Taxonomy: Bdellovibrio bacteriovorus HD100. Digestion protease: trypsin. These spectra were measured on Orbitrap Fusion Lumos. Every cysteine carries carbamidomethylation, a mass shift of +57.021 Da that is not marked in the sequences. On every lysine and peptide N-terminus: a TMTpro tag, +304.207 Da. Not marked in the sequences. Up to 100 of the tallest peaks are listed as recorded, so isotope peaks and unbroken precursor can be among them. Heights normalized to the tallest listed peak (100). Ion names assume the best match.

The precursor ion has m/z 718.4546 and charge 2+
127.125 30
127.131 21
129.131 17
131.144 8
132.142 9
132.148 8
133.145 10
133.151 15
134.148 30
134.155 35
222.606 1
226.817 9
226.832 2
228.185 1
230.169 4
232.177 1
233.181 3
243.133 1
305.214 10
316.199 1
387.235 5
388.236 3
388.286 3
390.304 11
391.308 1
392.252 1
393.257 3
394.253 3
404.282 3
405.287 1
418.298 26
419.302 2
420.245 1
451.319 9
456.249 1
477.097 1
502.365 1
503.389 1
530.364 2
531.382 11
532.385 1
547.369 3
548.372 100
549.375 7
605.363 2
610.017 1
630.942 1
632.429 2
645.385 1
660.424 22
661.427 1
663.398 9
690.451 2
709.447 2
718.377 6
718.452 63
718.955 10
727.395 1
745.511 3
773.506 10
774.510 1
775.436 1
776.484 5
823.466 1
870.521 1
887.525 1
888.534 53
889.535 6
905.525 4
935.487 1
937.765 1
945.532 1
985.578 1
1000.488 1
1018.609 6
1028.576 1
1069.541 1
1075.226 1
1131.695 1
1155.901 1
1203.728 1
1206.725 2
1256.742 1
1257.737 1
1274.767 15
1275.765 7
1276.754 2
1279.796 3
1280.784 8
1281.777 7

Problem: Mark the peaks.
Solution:
ion	m/z
y_1	451.32
y_2	548.37
y_3	663.40
y_4	776.48
y_5	905.53
y_6	1018.61
b_1	418.30
b_2	531.38
b_3	660.42
b_4	773.51
b_5	888.53
b_6	985.58
y_2-H2O	530.36
y_3-H2O	645.39
b_5-H2O	870.52
a_1	390.30
a_2	503.39
a_3	632.43
a_4	745.51
parent-H2O^2	709.45
parent^2	718.45
internal LE	243.13
tag ion	305.21
tag reporter	127.13
tag reporter	127.13
tag reporter	129.13
tag reporter	131.14
tag reporter	132.14
tag reporter	132.15
tag reporter	133.15
tag reporter	133.15
tag reporter	134.15
tag reporter	134.16
a_1+i	391.31
b_1+i	419.30
b_2+i	532.39
y_2+i	549.38
b_3+i	661.43
parent^2+i	718.96
b_4+i	774.51
b_5+i	889.54

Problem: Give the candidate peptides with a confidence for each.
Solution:
1. ILEIDPK (99%)

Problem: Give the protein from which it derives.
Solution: Aminopeptidase N (pepN, Q6MK88), residues 815 to 821.

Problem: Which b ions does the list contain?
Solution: b1, b2, b3, b4, b5 and b6.

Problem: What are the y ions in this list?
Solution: y1, y2, y3, y4, y5 and y6.

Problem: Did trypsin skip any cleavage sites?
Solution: No site was missed.